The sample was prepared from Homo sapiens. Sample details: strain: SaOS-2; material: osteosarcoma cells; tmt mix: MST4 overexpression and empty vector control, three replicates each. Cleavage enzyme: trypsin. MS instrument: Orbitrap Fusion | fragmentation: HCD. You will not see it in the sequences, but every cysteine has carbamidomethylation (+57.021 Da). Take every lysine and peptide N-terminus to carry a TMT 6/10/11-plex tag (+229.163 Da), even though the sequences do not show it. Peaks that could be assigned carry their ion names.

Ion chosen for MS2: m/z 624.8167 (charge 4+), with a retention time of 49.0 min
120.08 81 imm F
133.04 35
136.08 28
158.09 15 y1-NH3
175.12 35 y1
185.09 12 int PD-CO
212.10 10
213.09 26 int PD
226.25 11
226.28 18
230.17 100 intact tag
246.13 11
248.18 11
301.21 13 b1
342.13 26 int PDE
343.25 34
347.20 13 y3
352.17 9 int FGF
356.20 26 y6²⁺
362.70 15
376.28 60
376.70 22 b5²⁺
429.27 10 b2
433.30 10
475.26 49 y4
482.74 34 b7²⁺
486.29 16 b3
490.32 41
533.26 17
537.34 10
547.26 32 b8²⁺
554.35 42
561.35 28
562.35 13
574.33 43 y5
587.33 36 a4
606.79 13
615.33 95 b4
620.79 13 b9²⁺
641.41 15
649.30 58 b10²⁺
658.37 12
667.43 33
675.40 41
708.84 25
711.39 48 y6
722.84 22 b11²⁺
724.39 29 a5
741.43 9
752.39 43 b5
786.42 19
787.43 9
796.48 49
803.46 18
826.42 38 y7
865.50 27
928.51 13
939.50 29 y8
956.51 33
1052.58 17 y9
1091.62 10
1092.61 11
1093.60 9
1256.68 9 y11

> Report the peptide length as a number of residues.
20 amino acid residues.

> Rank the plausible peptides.
AQGEHPDEFGFLLDHVQTAR - 0.99